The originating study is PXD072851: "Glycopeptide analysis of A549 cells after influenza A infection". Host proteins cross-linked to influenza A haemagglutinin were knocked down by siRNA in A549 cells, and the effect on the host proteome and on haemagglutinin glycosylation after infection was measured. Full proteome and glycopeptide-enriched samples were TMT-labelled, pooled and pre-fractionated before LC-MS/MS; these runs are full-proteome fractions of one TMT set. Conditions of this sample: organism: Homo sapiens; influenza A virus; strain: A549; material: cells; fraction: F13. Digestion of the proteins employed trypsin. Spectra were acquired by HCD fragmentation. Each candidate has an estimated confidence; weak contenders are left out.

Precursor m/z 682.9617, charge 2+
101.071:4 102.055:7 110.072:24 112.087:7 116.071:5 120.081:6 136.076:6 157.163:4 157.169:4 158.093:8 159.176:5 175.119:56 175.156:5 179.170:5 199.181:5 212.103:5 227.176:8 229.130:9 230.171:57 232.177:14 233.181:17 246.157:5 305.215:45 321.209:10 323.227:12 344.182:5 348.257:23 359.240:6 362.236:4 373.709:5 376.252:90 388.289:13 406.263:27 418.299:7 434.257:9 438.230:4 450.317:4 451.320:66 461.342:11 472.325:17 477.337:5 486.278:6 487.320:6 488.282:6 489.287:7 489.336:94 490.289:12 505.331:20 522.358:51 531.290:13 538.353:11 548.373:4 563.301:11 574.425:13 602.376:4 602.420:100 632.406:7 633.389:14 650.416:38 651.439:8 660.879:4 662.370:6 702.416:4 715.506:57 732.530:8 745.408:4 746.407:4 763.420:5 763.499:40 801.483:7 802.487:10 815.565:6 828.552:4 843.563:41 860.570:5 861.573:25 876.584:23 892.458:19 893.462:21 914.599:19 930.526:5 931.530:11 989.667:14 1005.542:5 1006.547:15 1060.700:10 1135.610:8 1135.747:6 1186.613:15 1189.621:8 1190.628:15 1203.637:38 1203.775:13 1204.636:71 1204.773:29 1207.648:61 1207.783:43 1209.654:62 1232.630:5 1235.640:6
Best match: [+304.2071]-ALLLQAK[+304.2071] [99%]
Elemental formula: C51[13C]14H115N11[15N]4O15; Calculated monoisotopic mass: 1363.9048 Da; Share of listed intensity explained: 43%; Backbone bonds with an ion: 6 of 6; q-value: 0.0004; Neutral mass: 1363.909 Da
Explained peaks:
y1 451.320
y2 522.358
y3 650.416
y4 763.499
y5 876.584
y6 989.667
b1 376.252
b2 489.336
b3 602.420
b4 715.506
b5 843.563
b6 914.599
y2-NH3 505.331
y3-H2O 632.406
y3-NH3 633.389
a1 348.257
a2 461.342
a3 574.425
a5 815.565
Imm-Q 101.071
intact tag 305.215